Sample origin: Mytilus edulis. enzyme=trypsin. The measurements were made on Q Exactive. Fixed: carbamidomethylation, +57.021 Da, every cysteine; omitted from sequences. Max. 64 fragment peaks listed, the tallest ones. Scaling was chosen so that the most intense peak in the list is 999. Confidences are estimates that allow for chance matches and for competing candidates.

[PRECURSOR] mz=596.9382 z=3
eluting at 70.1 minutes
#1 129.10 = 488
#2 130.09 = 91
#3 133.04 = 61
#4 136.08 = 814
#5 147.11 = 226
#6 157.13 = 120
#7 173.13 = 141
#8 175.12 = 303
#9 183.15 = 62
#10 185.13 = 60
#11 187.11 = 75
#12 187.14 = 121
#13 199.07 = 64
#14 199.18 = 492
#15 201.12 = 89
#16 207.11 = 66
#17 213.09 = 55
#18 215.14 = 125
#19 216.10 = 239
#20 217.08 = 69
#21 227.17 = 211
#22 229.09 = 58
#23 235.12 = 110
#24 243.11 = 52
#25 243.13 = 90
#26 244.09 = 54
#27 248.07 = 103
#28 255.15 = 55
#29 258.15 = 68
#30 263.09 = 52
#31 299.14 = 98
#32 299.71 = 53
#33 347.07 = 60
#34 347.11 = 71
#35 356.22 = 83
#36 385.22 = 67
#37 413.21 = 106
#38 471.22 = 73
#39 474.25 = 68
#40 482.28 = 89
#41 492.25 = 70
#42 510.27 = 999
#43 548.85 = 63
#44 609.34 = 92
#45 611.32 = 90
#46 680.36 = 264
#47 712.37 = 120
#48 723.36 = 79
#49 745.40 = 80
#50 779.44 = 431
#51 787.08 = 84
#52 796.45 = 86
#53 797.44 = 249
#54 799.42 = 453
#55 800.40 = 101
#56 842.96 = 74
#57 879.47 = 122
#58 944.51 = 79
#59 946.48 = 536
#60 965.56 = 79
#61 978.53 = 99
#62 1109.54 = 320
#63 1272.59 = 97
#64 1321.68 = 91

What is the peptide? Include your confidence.
IADGCYYFSTEHVAR
Confidence: 0.99
Could also be: none found

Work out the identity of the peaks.
175.12	y1+
482.28	y4+
611.32	y5+
712.37	y6+
799.42	y7+
946.48	y8+
1109.54	y9+
1272.59	y10+
185.13	b2+
157.13	a2+
244.09	internal-ADG
133.04	Imm-C(cam)
136.08	Imm-Y

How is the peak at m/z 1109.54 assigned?
That peak, m/z 1109.54, is y9+: the last 9 residues (YFSTEHVAR), charge 1+.

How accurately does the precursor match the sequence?
Since the calculated m/z is 596.9385, the error works out to -0.5 ppm.

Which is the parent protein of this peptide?
COLEC12 (MEDL_1134, A0A8S3PNY6), residues 38 to 52.

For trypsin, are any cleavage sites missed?
Missed sites: 0.